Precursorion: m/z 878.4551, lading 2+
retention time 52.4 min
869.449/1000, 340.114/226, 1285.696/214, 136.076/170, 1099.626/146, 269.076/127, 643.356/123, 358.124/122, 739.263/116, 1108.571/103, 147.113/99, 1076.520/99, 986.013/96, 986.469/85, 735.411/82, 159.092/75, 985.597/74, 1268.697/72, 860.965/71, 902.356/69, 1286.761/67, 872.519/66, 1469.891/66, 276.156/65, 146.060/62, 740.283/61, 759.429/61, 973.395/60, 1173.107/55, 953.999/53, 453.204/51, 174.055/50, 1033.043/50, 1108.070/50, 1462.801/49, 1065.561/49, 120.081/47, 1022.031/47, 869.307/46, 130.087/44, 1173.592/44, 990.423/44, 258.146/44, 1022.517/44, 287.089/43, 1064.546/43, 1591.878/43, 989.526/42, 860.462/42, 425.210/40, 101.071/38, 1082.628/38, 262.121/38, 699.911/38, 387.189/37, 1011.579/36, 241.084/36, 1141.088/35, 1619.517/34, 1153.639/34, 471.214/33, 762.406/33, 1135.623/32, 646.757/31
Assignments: 147.113 y1+, 276.156 y2+, 985.597 y8+, 1099.626 y9+, 1285.696 y10+, 643.356 y10++, 735.411 y12++, 287.089 b2+, 358.124 b3+, 471.214 b4+, 130.087 y1-NH3+, 258.146 y2-H2O+, 387.189 y3-NH3+, 1268.697 y10-NH3+, 269.076 b2-H2O+, 340.114 b3-H2O+, 453.204 b4-H2O+, 869.449 p-H2O++, 101.071 immonium Q, 159.092 immonium W
Candidate: [Acetyl]-EDAIWNLLRQAQEK
Certainty: secure, 99%
Next best: nothing close
Measured neutral mass: 1754.896 Da
Order not shown by the fragments: E1-D2, L7-Q12

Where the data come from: organism=Homo sapiens. Protein cleavage by trypsin. Frag. method: HCD.